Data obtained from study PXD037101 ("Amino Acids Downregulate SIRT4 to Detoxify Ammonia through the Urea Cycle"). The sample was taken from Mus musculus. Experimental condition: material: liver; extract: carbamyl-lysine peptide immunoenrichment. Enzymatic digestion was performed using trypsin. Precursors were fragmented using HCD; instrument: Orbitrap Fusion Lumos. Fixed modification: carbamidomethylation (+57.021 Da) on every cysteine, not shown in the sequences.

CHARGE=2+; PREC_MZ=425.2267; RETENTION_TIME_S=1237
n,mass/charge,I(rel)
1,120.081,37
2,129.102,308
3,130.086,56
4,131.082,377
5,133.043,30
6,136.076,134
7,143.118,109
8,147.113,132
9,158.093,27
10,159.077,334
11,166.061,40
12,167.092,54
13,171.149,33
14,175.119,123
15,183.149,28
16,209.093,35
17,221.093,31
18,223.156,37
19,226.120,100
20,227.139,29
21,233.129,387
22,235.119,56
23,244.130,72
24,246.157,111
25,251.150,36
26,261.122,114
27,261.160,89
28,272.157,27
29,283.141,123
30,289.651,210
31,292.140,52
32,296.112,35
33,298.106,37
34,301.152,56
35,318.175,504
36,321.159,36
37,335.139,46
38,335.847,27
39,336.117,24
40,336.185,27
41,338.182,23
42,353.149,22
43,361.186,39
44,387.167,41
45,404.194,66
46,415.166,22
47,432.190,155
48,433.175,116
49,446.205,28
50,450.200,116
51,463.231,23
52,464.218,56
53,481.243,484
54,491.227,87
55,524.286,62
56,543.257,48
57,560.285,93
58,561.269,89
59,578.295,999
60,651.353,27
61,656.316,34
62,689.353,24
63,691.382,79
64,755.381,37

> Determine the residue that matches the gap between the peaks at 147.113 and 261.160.
It works out to 114.047, which fits asparagine (N) (residue mass 114.043).

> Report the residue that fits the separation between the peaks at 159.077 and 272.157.
The residue matching the gap of 113.080 is leucine or isoleucine (L/I), residue mass 113.084.

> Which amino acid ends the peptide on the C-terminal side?
The residue is lysine (K).

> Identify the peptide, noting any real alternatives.
1. SAIPYGNK	0.99

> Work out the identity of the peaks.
{"129.102": "y1-H2O", "130.086": "y1-NH3", "131.082": "a2", "136.076": "imm(Y)", "147.113": "y1", "159.077": "b2", "221.093": "int YG", "233.129": "int PY-CO", "244.130": "y2-NH3", "261.122": "int PY", "261.160": "y2", "272.157": "b3", "289.651": "y5++", "301.152": "y3-NH3", "318.175": "y3", "432.190": "int PYGN", "463.231": "y4-H2O", "464.218": "y4-NH3", "481.243": "y4", "561.269": "y5-NH3", "578.295": "y5", "691.382": "y6"}